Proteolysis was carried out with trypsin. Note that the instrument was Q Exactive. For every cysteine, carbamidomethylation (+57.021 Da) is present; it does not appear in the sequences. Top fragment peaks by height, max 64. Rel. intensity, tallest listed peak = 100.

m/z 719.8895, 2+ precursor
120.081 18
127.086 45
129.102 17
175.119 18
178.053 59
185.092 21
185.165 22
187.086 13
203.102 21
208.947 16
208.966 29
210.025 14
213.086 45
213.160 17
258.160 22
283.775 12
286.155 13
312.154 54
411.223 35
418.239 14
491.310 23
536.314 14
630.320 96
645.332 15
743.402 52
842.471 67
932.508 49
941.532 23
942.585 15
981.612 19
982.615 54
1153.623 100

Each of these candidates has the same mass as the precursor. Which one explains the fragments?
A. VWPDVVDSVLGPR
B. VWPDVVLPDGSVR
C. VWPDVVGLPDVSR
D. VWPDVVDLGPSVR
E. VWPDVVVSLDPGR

B, sequence VWPDVVLPDGSVR.

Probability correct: 99%
Peaks accounted for: y1 (175.119), a2 (258.160), b2 (286.155), PDV internal (312.154), PDVV internal (411.223), y4 (418.239), y6 (630.320), y7 (743.402), y8 (842.471), y9 (941.532), y11 (1153.623)